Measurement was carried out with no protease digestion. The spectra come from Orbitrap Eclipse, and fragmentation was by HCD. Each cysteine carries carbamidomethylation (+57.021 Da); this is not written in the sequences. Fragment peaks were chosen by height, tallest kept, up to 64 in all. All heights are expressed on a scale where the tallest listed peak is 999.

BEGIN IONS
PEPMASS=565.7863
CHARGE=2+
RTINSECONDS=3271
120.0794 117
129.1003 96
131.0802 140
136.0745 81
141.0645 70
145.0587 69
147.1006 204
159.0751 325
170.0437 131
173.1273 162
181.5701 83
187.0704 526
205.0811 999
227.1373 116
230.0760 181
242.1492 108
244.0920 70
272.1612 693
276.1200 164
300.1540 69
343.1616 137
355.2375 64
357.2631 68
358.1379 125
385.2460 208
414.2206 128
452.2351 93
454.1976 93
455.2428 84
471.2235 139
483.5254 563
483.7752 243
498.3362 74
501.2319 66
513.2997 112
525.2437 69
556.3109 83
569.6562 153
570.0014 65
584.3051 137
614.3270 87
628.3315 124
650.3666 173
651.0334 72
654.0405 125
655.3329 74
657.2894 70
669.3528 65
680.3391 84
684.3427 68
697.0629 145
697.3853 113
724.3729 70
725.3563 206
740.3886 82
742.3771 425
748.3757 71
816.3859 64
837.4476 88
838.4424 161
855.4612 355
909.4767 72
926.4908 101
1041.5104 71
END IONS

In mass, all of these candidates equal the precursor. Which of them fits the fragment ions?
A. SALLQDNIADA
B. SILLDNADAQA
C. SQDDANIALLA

It is A, SALLQDNIADA.

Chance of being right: 99%
Assigned peaks:
mz,ion
131.0802,a2
141.0645,b2-H2O
159.0751,b2
187.0704,y2-H2O
205.0811,y2
230.0760,internal-DN
242.1492,internal-LQ
244.0920,internal-QD
272.1612,b3
276.1200,y3
300.1540,internal-IAD
343.1616,internal-DNI
355.2375,internal-LLQ
358.1379,internal-QDN
385.2460,b4
471.2235,internal-LQDN
513.2997,b5
628.3315,b6
724.3729,b7-H2O
725.3563,b7-NH3
742.3771,b7
837.4476,b8-H2O
838.4424,b8-NH3
855.4612,b8
909.4767,b9-NH3
926.4908,b9
1041.5104,b10